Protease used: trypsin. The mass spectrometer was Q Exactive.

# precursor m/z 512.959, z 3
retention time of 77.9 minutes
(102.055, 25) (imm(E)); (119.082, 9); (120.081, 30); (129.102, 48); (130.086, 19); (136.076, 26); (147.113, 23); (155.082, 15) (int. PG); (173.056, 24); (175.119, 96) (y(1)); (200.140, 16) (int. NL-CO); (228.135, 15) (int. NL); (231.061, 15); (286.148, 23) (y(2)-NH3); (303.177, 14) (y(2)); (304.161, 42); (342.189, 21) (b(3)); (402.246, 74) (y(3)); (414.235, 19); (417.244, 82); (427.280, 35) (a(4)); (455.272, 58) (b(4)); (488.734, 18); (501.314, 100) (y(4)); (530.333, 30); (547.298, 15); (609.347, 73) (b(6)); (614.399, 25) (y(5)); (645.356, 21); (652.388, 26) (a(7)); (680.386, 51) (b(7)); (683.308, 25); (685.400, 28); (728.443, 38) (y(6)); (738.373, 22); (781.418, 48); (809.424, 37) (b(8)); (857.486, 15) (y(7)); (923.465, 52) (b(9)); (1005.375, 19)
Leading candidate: RANLPGAENLVVQR (prob. 99%)
PTMs: none
Calculated mass: 1535.8532 Da
Share of listed intensity explained: 59%
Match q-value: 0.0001
Residues whose order the peaks leave open: R1-N3, P5-G6